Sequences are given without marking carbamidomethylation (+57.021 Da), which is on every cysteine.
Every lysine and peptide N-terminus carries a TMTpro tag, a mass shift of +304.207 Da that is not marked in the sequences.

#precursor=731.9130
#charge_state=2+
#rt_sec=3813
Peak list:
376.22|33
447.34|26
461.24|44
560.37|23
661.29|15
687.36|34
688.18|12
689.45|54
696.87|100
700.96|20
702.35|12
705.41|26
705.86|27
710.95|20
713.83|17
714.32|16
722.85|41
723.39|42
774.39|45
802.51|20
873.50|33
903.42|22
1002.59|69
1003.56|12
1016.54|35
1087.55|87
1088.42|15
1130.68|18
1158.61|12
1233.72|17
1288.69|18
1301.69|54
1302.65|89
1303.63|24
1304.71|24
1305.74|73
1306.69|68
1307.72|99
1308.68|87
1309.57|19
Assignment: AALELAEQGTR
Confidence: confident, 99%
Mods: only the fixed ones
Chemical formula: C56[13C]7H108N16[15N]2O21
Calculated monoisotopic mass: 1461.8112 Da
Share of listed intensity explained: 41%
Precursor neutral mass: 1461.811 Da
Order taken from the database: G9-T10
Assignments: {"376.22": "b1", "447.34": "b2", "461.24": "y4", "560.37": "b3", "661.29": "y6", "689.45": "b4", "722.85": "p-H2O²⁺", "774.39": "y7", "802.51": "b5", "873.50": "b6", "903.42": "y8", "1002.59": "b7", "1003.56": "b7+i", "1016.54": "y9", "1087.55": "y10", "1088.42": "y10+i", "1130.68": "b8", "1288.69": "b10"}

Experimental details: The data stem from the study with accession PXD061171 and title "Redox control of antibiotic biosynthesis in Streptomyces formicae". Origin (species): Streptomyces formicae. Enzyme: trypsin. The spectra come from Orbitrap Eclipse, and fragmentation was by CID. Low-resolution MS/MS; allow 0.5 m/z on fragment masses.